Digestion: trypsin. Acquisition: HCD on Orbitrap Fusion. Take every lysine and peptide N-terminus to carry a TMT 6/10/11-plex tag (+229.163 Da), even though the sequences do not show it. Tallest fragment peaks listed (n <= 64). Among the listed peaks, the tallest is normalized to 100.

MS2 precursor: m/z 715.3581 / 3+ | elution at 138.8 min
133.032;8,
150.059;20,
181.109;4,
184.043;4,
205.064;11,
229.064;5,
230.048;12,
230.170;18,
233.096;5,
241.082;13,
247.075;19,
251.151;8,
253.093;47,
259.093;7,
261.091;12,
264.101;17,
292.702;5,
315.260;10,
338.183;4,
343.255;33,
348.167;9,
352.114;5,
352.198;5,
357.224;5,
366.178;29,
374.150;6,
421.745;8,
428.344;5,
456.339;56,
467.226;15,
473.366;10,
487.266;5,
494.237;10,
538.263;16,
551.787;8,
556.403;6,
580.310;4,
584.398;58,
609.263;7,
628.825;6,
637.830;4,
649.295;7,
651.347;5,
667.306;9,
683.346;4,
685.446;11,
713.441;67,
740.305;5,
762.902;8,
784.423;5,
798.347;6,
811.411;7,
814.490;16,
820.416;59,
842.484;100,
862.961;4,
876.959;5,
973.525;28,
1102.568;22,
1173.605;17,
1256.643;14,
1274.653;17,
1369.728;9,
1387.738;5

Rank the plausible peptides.
LLQEEMEATLHDIQNM, 0.99

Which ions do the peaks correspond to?
b5+ (842.484); b4+ (713.441); b12++ (820.416); b3+ (584.398); b2+ (456.339); internal HD (253.093); b1+ (343.255); internal LHD (366.178); b6+ (973.525); b7+ (1102.568); y1+ (150.059); y2-NH3+ (247.075); intact tag (230.170); y2+ (264.101); b9+ (1274.653); b8+ (1173.605); a5+ (814.490); internal TLHD (467.226); b9-H2O+ (1256.643); internal EE-H2O (241.082); internal EM (261.091); a4+ (685.446); a1+ (315.260); internal HDIQ (494.237); b10-H2O+ (1369.728); internal LH (251.151); b11++ (762.902); internal EE (259.093); b12-H2O++ (811.411); a3+ (556.403); y3-H2O+ (374.150); internal TLH (352.198); y6-NH3+ (740.305); b13++ (876.959); b10+ (1387.738); internal EM-CO (233.096); a2+ (428.344)

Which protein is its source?
Isoform 9A of Tropomyosin-1, isoforms 9A/A/B (Tm1, P06754-3), residues 269 to 284; the same sequence is also encoded elsewhere (other genes: 1).

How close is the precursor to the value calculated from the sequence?
The calculated m/z is 715.3570, so the error is +1.5 ppm.